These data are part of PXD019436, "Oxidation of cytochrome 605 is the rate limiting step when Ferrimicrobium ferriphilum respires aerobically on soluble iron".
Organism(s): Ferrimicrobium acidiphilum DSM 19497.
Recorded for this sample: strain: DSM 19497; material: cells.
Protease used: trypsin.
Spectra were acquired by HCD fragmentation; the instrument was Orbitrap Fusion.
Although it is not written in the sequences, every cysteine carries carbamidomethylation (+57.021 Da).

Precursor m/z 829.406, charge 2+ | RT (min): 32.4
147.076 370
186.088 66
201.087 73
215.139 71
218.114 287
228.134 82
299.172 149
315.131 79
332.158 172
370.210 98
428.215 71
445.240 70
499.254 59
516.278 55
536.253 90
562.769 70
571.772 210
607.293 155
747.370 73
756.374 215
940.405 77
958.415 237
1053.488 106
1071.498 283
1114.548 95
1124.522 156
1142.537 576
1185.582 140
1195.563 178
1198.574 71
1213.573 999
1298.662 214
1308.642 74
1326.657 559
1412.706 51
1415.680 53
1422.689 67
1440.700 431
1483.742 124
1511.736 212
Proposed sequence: ELADDREELAALNAQ
Conf.: very strong, 99%
Other contenders: none found
Monoisotopic mass: 1656.7955 Da
Share of listed intensity explained: 99%
Termini: one end was not made by the enzyme
Order not shown by the fragments: E1-L2, A3-E8
Fragment annotation: 147.076: y1+ | 218.114: y2+ | 332.158: y3+ | 445.240: y4+ | 516.278: y5+ | 1415.680: y13+ | 958.415: b8+ | 1071.498: b9+ | 536.253: b9++ | 1142.537: b10+ | 571.772: b10++ | 1213.573: b11+ | 607.293: b11++ | 1326.657: b12+ | 1440.700: b13+ | 1511.736: b14+ | 756.374: b14++ | 201.087: y2-NH3+ | 315.131: y3-NH3+ | 428.215: y4-NH3+ | 499.254: y5-NH3+ | 940.405: b8-H2O+ | 1053.488: b9-H2O+ | 1124.522: b10-H2O+ | 562.769: b10-H2O++ | 1195.563: b11-H2O+ | 1308.642: b12-H2O+ | 1422.689: b13-H2O+ | 747.370: b14-H2O++ | 215.139: a2+ | 1114.548: a10+ | 1185.582: a11+ | 1298.662: a12+ | 1412.706: a13+ | 1483.742: a14+ | 186.088: int(NA) | 228.134: int(LN) | 299.172: int(ALN) | 370.210: int(AALN)